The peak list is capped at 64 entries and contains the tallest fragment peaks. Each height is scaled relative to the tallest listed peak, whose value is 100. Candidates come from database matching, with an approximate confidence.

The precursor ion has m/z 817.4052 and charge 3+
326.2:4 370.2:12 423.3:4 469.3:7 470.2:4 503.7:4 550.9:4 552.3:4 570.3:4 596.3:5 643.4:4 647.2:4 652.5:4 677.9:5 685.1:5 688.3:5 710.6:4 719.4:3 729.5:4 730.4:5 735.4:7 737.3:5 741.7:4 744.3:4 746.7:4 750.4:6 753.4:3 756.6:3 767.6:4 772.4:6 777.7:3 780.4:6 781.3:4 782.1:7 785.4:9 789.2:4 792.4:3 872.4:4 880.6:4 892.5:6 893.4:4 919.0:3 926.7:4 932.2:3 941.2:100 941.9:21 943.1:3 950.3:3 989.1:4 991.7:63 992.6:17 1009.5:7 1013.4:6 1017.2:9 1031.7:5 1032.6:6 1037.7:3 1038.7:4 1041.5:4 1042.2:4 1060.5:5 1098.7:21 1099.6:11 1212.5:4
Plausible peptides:
1. [Delta:H(2)C(2)]-IDDVTPTNVQEVLQHYFYSR | 0.85
2. something unlisted | 0.15
Error: +1.0 ppm
Bond coverage: 8 of 19
Source protein: Mitochondrial processing peptidase (TCDM_08441, V5BGV2)
Location: 323-342
Taxon: Trypanosoma cruzi
Precursor neutral mass: 2449.194 Da
Residues the ladder does not order: I1-D2, T7-N8, V9-E11, V12-Q14, H15-R20
Labelled peaks: b3 at 370.2, b4 at 469.3, b5-H2O at 552.3, b5 at 570.3, b7-H2O at 750.4, y12++ at 785.4, y6 at 872.4, y14++ at 892.5, y15++ at 941.2, y16++ at 991.7, y18++ at 1098.7, y9 at 1212.5

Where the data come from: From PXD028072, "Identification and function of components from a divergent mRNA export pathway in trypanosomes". Species sampled: Trypanosoma cruzi Dm28c. Experimental condition: strain: Dm28c; genotype: wild type. Digestion was done with trypsin. The experiment used LTQ Orbitrap XL ETD as its mass spectrometer. Fragment masses are of low resolution, good to about 0.5 m/z.